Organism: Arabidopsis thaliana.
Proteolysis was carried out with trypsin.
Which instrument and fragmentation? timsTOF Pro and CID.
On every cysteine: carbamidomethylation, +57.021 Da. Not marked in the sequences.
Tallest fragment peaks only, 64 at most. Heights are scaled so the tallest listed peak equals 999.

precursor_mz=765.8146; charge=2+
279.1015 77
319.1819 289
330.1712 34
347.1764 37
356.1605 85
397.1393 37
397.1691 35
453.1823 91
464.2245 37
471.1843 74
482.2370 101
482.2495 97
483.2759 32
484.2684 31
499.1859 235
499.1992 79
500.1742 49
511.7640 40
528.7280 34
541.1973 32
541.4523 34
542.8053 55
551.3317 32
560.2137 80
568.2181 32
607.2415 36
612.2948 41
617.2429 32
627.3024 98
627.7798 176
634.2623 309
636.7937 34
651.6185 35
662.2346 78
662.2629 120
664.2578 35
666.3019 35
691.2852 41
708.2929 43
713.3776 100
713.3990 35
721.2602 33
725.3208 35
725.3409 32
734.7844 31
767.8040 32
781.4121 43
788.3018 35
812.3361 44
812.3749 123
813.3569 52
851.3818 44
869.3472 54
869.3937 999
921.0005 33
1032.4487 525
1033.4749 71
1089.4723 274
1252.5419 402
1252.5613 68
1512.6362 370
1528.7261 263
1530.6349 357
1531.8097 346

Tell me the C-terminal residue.
Arginine, symbol R.

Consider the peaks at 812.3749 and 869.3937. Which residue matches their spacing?
Gap: 57.0188 | Match: glycine (G) | Residue mass: 57.0215

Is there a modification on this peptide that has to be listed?
Nope.

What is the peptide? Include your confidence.
YDYGYGSNEYGSR
Assignment confidence: very high

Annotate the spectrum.
482.2370	y(4)
725.3208	y(6)
812.3749	y(7)
869.3937	y(8)
1032.4487	y(9)
1089.4723	y(10)
1252.5419	y(11)
279.1015	b(2)
499.1859	b(4)
662.2346	b(5)
464.2245	y(4)-H2O
708.2929	y(6)-NH3
851.3818	y(8)-H2O
788.3018	b(7)-H2O
1530.6349	p

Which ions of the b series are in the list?
b2, b4 and b5.

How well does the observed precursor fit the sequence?
Calculated m/z: 765.8102; error: +5.7 ppm.

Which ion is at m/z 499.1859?
That's b(4) at m/z 499.1859, in other words the first 4 residues (YDYG), charge 1+.